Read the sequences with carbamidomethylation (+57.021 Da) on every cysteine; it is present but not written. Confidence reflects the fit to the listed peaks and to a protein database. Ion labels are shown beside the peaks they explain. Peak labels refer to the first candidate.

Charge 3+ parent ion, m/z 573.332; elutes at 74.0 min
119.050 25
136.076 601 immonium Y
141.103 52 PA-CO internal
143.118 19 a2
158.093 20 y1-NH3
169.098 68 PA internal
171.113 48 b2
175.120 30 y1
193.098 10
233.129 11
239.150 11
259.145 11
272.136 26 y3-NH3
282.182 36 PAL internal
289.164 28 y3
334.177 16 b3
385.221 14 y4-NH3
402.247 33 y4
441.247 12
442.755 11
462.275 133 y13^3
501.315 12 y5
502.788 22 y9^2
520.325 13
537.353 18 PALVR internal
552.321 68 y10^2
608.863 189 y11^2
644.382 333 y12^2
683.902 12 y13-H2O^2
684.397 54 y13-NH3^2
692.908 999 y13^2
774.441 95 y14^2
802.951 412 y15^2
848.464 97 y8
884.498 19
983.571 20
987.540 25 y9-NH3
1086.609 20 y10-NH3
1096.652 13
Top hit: IGYPALVRPSYVLGGR 99%
Elemental formula: C80H128N22O20
Monoisotopic mass: 1716.9675 Da
Intensity explained: 96%
Bond coverage: 12 of 15
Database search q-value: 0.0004
Species: Methanococcus maripaludis
Precursor neutral mass: 1716.974 Da
Stretches of unproven order: P9-Y11

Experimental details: Sample: Methanococcus maripaludis. The sample: strain: JJ (DSM 2067); genome: CP026606; material: cells; medium: McSe medium. Protease used: trypsin. Recorded with HCD fragmentation (instrument: Q Exactive).